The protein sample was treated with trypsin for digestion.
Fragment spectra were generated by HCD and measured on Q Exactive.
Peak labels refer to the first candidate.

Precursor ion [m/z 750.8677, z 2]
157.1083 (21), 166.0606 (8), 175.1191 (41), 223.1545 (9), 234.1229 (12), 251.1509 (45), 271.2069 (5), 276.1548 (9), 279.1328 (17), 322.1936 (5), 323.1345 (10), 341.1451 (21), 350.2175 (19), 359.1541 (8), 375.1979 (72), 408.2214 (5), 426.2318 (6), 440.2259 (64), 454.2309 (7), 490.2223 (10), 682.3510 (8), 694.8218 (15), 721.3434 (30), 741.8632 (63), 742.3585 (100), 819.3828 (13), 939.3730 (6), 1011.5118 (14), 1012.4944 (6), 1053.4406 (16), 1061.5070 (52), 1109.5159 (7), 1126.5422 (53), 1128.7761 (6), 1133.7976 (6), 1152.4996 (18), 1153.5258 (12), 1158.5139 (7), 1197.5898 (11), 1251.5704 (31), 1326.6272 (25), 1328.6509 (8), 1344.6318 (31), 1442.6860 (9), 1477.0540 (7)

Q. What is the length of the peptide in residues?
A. 13 residues in total.

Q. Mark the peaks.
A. [(175.1191, "y1 +R"), (375.1979, "y3 +AE"), (490.2223, "y4 +D"), (819.3828, "y7 +SLE"), (1061.5070, "y9 +IE"), (1344.6318, "y12 +PAD"), (440.2259, "b4"), (682.3510, "b6 +IE"), (1011.5118, "b9 +SLE"), (1126.5422, "b10 +D"), (1197.5898, "b11 +A"), (1326.6272, "b12 +E"), (157.1083, "y1-H2O"), (1158.5139, "y10-H2O"), (1109.5159, "b10-NH3"), (741.8632, "precursor-H2O 2+"), (742.3585, "precursor-NH3 2+")]

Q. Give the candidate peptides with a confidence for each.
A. RPADIESLEDAER
Estimated confidence: 99%
Could also be: none in contention
Further peaks fit a co-eluting peptide: LHVVNEEEFEEK, 2+, precursor 751.36. Ions: b2 251.1509, y2 276.1548, b3 350.2175, y8 1053.4406, y9 1152.4996, y10 1251.5704